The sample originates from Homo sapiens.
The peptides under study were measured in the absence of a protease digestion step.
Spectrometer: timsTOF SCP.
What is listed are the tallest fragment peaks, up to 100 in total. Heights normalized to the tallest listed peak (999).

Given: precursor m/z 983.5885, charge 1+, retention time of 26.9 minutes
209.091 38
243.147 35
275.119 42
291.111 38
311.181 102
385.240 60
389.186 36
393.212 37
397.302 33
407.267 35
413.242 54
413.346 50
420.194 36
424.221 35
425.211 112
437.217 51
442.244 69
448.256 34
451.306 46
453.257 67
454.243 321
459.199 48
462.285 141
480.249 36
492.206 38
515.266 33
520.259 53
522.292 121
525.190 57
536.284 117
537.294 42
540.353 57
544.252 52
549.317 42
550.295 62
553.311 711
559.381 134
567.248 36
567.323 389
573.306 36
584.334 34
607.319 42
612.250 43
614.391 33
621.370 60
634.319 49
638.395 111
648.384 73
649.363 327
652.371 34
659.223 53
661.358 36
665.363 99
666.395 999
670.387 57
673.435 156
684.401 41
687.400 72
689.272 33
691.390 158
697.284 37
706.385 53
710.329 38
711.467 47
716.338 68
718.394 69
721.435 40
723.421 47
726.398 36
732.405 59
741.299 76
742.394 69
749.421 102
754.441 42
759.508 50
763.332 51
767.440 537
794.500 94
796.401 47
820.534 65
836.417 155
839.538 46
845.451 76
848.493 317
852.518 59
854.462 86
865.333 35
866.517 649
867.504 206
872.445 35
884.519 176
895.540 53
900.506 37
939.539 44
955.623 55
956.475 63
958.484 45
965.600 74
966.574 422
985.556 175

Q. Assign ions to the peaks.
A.
mz,ion
666.395,b6
553.311,b5
866.517,b8
767.440,b7
966.574,parent-NH3
567.323,int. PNNKI
649.363,b6-NH3
454.243,int. PNNK
848.493,b8-H2O
867.504,y8-NH3
884.519,y8
673.435,y6
559.381,y5
536.284,b5-NH3
425.211,b4
638.395,a6
749.421,b7-H2O
965.600,parent-H2O
648.384,b6-H2O
537.294,b5-NH3 M+1
243.147,int. NK

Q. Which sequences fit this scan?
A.
  VPNNKITVV, very high

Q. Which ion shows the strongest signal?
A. Peak at m/z 666.395, assigned b6: the first 6 residues (VPNNKI), charge 1+.

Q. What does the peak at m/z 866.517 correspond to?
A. m/z 866.517, ion b8, the first 8 residues (VPNNKITV), charge 1+.

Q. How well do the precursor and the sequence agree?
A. Using the theoretical m/z of 983.5884, one obtains an error of +0.1 ppm.